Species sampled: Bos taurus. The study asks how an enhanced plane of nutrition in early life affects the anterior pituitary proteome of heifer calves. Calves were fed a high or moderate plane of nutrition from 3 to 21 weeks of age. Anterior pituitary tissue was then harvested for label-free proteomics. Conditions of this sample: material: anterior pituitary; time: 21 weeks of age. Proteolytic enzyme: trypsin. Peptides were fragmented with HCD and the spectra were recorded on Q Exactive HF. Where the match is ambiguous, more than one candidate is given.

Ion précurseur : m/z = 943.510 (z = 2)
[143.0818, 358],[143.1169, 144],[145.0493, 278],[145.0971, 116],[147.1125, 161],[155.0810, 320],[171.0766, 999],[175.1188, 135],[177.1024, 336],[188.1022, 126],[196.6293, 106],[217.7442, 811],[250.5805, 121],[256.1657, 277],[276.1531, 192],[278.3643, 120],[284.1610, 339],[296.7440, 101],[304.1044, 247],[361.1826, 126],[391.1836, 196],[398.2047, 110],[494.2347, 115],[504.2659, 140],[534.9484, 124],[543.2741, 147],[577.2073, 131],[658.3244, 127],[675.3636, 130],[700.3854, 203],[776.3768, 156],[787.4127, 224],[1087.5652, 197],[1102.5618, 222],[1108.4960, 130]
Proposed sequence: AGATLEIKDTVSPVLDEK - good
Modified residues: none
Chemical formula: C82H140N20O30
Intensity explained: 19%
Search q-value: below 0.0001
Organism: Bos taurus
Neutral mass: 1885.005 Da
Residues whose order the peaks leave open: A1-E6, I7-K8, D9-V11, P13-V14
What each peak is: 147.1125 is y1, 276.1531 is y2, 391.1836 is y3, 504.2659 is y4, 543.2741 is b6, 700.3854 is y6, 787.4127 is y7, 1102.5618 is y10